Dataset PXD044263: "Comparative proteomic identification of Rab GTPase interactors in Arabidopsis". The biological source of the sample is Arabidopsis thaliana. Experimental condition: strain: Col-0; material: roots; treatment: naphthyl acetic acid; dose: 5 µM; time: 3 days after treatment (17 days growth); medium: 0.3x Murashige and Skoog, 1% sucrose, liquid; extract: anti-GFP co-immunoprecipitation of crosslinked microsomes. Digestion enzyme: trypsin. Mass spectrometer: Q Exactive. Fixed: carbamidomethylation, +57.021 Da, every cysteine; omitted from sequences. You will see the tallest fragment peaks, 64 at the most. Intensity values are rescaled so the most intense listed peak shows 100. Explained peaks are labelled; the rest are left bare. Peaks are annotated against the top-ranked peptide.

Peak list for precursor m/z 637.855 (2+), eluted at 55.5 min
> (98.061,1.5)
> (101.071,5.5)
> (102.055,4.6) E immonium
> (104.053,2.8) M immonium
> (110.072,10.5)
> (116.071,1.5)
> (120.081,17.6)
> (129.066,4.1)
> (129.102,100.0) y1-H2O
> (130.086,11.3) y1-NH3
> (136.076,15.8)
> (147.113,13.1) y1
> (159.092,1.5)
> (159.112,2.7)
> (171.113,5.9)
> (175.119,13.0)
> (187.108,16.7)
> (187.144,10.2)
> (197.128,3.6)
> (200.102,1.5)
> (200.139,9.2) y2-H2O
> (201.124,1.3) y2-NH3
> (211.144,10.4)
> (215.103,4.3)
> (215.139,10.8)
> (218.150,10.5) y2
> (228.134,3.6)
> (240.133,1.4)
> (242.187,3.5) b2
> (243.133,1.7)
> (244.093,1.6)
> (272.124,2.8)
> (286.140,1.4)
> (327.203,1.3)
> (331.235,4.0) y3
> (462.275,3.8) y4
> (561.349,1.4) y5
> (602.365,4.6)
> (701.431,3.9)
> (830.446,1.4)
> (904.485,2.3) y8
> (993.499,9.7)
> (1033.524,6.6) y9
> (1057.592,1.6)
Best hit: LKEDLDVMLAK (99%)
Molecular formula: C56H99N13O18S | Matched intensity: 50% | Bond coverage: 7 of 10 | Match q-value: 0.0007 | Measured neutral mass: 1273.695 Da | Order not fixed by the main ion series: L1-K2, D4-D6